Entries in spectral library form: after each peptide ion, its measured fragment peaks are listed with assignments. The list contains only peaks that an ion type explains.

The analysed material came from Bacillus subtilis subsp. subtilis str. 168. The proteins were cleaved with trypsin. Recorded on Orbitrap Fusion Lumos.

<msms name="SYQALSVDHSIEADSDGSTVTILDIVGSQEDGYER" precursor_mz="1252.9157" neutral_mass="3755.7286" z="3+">
<data>
<pt m_z="175.1189" I="8" ion="y_1"/>
<pt m_z="201.1232" I="4" ion="int. LS"/>
<pt m_z="304.1615" I="14" ion="y_2"/>
<pt m_z="443.2503" I="5" ion="int. TILD"/>
<pt m_z="450.1986" I="8" ion="b_4"/>
<pt m_z="524.2463" I="25" ion="y_4"/>
<pt m_z="563.2822" I="6" ion="b_5"/>
<pt m_z="639.2733" I="12" ion="y_5"/>
<pt m_z="768.3148" I="13" ion="y_6"/>
<pt m_z="879.3894" I="4" ion="b_17-H2O 2+"/>
<pt m_z="888.3895" I="6" ion="b_17 2+"/>
<pt m_z="896.3754" I="10" ion="y_7"/>
<pt m_z="983.4061" I="21" ion="y_8"/>
<pt m_z="1022.9576" I="14" ion="b_20-H2O 2+"/>
<pt m_z="1031.9642" I="5" ion="b_20 2+"/>
<pt m_z="1040.4279" I="100" ion="y_9"/>
<pt m_z="1073.4857" I="10" ion="b_21-H2O 2+"/>
<pt m_z="1073.9852" I="15" ion="b_21-H2O 2+ iso1"/>
<pt m_z="1082.4835" I="4" ion="b_21 2+"/>
<pt m_z="1082.9895" I="8" ion="b_21 2+ iso1"/>
<pt m_z="1121.0220" I="6" ion="y_21 2+"/>
<pt m_z="1130.0243" I="17" ion="b_22-H2O 2+"/>
<pt m_z="1139.4966" I="42" ion="y_10"/>
<pt m_z="1201.5874" I="7" ion="b_11"/>
<pt m_z="1202.5895" I="8" ion="b_11 iso1"/>
<pt m_z="1247.2462" I="8" ion="parent-NH3 3+"/>
<pt m_z="1309.6293" I="8" ion="b_25 2+"/>
<pt m_z="1310.1281" I="15" ion="b_25 2+ iso1"/>
<pt m_z="1330.6285" I="13" ion="b_12"/>
<pt m_z="1359.1604" I="10" ion="b_26 2+"/>
<pt m_z="1359.6650" I="22" ion="b_26 2+ iso1"/>
<pt m_z="1367.6074" I="25" ion="y_12"/>
<pt m_z="1401.6595" I="8" ion="b_13"/>
<pt m_z="1480.6917" I="25" ion="y_13"/>
<pt m_z="1516.6835" I="6" ion="b_14"/>
<pt m_z="1593.7755" I="6" ion="y_14"/>
<pt m_z="1694.8235" I="15" ion="y_15"/>
</data>
</msms>
Reliability: 99%

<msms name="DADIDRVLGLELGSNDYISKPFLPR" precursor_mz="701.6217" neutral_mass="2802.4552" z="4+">
<data>
<pt m_z="159.0764" I="9" ion="a_2"/>
<pt m_z="171.1127" I="3" ion="int. LG"/>
<pt m_z="187.0713" I="4" ion="b_2"/>
<pt m_z="201.1237" I="3" ion="int. IS"/>
<pt m_z="216.1343" I="3" ion="int. SK"/>
<pt m_z="243.1343" I="4" ion="int. LE"/>
<pt m_z="272.1718" I="3" ion="y_2"/>
<pt m_z="300.1557" I="5" ion="int. ADI"/>
<pt m_z="302.0984" I="10" ion="b_3"/>
<pt m_z="413.2393" I="3" ion="int. LGLE"/>
<pt m_z="449.7347" I="3" ion="b_8 2+"/>
<pt m_z="478.2455" I="6" ion="b_9 2+"/>
<pt m_z="534.7885" I="13" ion="b_10 2+"/>
<pt m_z="536.2918" I="9" ion="y_14 3+"/>
<pt m_z="560.8297" I="4" ion="y_9 2+"/>
<pt m_z="599.3092" I="23" ion="b_11 2+"/>
<pt m_z="629.3770" I="19" ion="y_5"/>
<pt m_z="655.8514" I="16" ion="b_12 2+"/>
<pt m_z="675.3641" I="4" ion="y_11 2+"/>
<pt m_z="675.8671" I="4" ion="y_11 2+ iso1"/>
<pt m_z="684.3621" I="4" ion="b_13 2+"/>
<pt m_z="684.8625" I="5" ion="b_13 2+ iso1"/>
<pt m_z="686.3105" I="3" ion="b_6"/>
<pt m_z="697.3698" I="10" ion="parent-NH3 4+"/>
<pt m_z="697.6201" I="6" ion="parent-NH3 4+ iso1"/>
<pt m_z="718.8804" I="15" ion="y_12 2+"/>
<pt m_z="738.3857" I="4" ion="y_13-H2O 2+"/>
<pt m_z="738.8853" I="4" ion="y_13-H2O 2+ iso1"/>
<pt m_z="747.3913" I="100" ion="y_13 2+"/>
<pt m_z="785.3789" I="7" ion="b_7"/>
<pt m_z="794.9288" I="3" ion="y_14-H2O 2+"/>
<pt m_z="797.1009" I="7" ion="y_21 3+"/>
<pt m_z="803.9329" I="40" ion="y_14 2+"/>
<pt m_z="834.7953" I="7" ion="y_22 3+"/>
<pt m_z="844.5037" I="11" ion="y_7"/>
<pt m_z="859.9492" I="7" ion="y_15-NH3 2+"/>
<pt m_z="868.4542" I="23" ion="y_15 2+"/>
<pt m_z="873.1376" I="14" ion="y_23 3+"/>
<pt m_z="873.4724" I="28" ion="y_23 3+ iso1"/>
<pt m_z="898.4623" I="12" ion="b_8"/>
<pt m_z="953.5059" I="9" ion="y_17 2+"/>
<pt m_z="955.4846" I="24" ion="b_9"/>
<pt m_z="957.5883" I="4" ion="y_8"/>
<pt m_z="1068.5688" I="13" ion="b_10"/>
<pt m_z="1197.6108" I="26" ion="b_11"/>
</data>
</msms>
Reliability: 99%

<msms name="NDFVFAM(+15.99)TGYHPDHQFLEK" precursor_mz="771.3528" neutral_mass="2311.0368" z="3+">
<data>
<pt m_z="120.0808" I="23" ion="Imm-F"/>
<pt m_z="129.1022" I="3" ion="y_1-H2O"/>
<pt m_z="202.0822" I="9" ion="a_2"/>
<pt m_z="219.1491" I="9" ion="int. FV-CO"/>
<pt m_z="230.0771" I="39" ion="b_2"/>
<pt m_z="247.1443" I="3" ion="int. FV"/>
<pt m_z="263.1025" I="3" ion="int. DF"/>
<pt m_z="349.1507" I="5" ion="a_3"/>
<pt m_z="359.1353" I="3" ion="b_3-H2O"/>
<pt m_z="360.1189" I="5" ion="b_3-NH3"/>
<pt m_z="377.1456" I="72" ion="b_3"/>
<pt m_z="389.2396" I="4" ion="y_3"/>
<pt m_z="459.1875" I="3" ion="b_4-NH3"/>
<pt m_z="476.2140" I="24" ion="b_4"/>
<pt m_z="623.2825" I="4" ion="b_5"/>
<pt m_z="685.8284" I="5" ion="y_11 2+"/>
<pt m_z="686.3297" I="6" ion="y_11 2+ iso1"/>
<pt m_z="694.9962" I="6" ion="y_17 3+"/>
<pt m_z="733.3397" I="3" ion="y_18 3+"/>
<pt m_z="736.3503" I="5" ion="y_12 2+"/>
<pt m_z="765.3502" I="4" ion="parent-H2O 3+"/>
<pt m_z="765.6806" I="8" ion="parent-NH3 3+"/>
<pt m_z="801.4257" I="5" ion="y_6"/>
<pt m_z="809.8693" I="12" ion="y_13 2+"/>
<pt m_z="810.3709" I="13" ion="y_13 2+ iso1"/>
<pt m_z="813.3875" I="4" ion="y_14-CH4SO 2+"/>
<pt m_z="845.3881" I="33" ion="y_14 2+"/>
<pt m_z="886.9227" I="14" ion="y_15-CH4SO 2+"/>
<pt m_z="909.9174" I="4" ion="y_15-H2O 2+"/>
<pt m_z="910.4183" I="5" ion="y_15-H2O 2+ iso1"/>
<pt m_z="918.9219" I="100" ion="y_15 2+"/>
<pt m_z="936.4573" I="5" ion="y_16-CH4SO 2+"/>
<pt m_z="936.9591" I="8" ion="y_16-CH4SO 2+ iso1"/>
<pt m_z="959.9506" I="4" ion="y_16-NH3 2+"/>
<pt m_z="968.4562" I="41" ion="y_16 2+"/>
<pt m_z="1009.9907" I="3" ion="y_17-CH4SO 2+"/>
<pt m_z="1013.5043" I="13" ion="y_8"/>
<pt m_z="1041.9904" I="27" ion="y_17 2+"/>
<pt m_z="1370.6519" I="3" ion="y_11"/>
</data>
</msms>
Reliability: 99%